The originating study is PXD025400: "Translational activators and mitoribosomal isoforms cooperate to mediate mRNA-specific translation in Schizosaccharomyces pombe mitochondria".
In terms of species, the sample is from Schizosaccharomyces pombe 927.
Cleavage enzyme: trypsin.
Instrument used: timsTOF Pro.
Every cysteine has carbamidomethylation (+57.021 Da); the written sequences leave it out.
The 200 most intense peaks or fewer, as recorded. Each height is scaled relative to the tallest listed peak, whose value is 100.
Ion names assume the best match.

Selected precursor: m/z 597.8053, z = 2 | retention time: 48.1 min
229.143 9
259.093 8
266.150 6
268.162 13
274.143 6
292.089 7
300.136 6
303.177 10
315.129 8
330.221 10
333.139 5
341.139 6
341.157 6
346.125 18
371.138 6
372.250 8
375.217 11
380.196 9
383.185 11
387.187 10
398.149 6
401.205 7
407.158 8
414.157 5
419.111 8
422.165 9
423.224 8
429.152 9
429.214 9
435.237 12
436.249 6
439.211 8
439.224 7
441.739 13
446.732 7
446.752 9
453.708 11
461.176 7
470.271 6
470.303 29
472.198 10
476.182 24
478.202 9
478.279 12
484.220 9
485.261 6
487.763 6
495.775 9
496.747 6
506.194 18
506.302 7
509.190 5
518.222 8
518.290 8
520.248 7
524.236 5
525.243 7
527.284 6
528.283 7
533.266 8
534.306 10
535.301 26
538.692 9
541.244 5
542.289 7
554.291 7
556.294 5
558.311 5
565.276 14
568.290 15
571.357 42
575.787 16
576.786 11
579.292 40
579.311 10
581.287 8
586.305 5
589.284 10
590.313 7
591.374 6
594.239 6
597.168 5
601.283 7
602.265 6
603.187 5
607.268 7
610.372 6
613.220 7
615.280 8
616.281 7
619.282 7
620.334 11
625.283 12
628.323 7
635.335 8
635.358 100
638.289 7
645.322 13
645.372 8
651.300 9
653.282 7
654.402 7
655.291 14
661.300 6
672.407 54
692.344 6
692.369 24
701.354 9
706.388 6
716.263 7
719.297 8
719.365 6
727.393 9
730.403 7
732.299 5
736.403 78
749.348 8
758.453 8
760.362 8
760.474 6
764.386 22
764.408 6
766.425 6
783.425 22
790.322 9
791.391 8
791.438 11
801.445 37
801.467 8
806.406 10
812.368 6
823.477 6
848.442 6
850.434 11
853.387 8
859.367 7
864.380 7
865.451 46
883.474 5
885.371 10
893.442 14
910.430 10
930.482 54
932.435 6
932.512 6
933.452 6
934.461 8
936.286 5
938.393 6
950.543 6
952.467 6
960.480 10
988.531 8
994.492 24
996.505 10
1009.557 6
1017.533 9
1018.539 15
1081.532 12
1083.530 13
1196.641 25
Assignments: 435.24 = y3, 534.31 = y4, 635.36 = y5, 736.40 = y6, 865.45 = y7, 994.49 = y8, 1081.53 = y9, 661.30 = b6, 760.36 = b7, 571.36 = y5-CH4SO, 672.41 = y6-CH4SO, 719.37 = y6-NH3, 801.45 = y7-CH4SO, 589.28 = precursor-NH3++, 346.13 = SEE internal
Best match: LSEETTVLM[Oxidation]R
Posterior probability: 99%
Lower-ranked matches: n/a
Modifications: oxidation on M9
Elemental formula: C49H87N13O19S
Error: -0.1 ppm
Explained intensity: 25%
Cleavages seen: 7 of 9
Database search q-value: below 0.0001
Protein: Actin-related protein 2 (arp2, Q9UUJ1)
Position in protein: 229-238
Residues the ladder does not order: L8-R10